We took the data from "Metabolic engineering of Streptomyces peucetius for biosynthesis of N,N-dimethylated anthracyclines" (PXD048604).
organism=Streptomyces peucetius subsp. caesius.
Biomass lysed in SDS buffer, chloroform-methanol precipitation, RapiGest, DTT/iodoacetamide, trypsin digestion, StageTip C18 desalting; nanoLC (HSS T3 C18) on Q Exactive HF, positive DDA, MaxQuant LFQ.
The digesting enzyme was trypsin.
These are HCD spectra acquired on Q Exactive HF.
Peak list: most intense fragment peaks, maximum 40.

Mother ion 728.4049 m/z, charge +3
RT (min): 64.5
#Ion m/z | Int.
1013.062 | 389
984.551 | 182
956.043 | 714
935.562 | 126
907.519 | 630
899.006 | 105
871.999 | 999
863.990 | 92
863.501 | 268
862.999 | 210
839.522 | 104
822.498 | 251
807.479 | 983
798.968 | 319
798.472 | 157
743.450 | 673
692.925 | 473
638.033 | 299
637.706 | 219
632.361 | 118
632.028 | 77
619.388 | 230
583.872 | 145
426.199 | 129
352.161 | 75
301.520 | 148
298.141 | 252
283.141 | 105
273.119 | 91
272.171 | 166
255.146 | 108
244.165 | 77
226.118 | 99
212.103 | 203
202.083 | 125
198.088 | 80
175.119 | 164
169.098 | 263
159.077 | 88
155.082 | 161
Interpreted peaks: y1 175.119; y2 272.171; y7 839.522; y10 2+ 583.872; y11 2+ 619.388; y12 2+ 692.925; y13 2+ 743.450; y14 2+ 807.479; y15 2+ 871.999; y16 2+ 907.519; y17 2+ 956.043; y18 2+ 984.551; y19 2+ 1013.062; b2 159.077; b4 273.119; y2-NH3 255.146; y7-NH3 822.498; y14-H2O 2+ 798.472; y14-NH3 2+ 798.968; y15-H2O 2+ 862.999; y16-NH3 2+ 899.006; b3-H2O 198.088; b5-H2O 352.161; int(GP) 155.082; int(PA) 169.098; int(SGG) 202.083; int(GGP) 212.103; int(GPA) 226.118; int(GGPA) 283.141; int(PAE) 298.141; int(PAEQ) 426.199; y15-H2O 2+ iso1 863.501
Best hit: ASGGPAEQTFATLIGLQLRPR [firm, 99%]
Elemental formula: C96H159N29O29
Theoretical neutral mass: 2182.1859 Da
Matched intensity: 89%
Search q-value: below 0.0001
Species: Streptomyces peucetius
Observed mass: 2182.193 Da
Order not fixed by the main ion series: A1-S2, T12-I14, G15-R19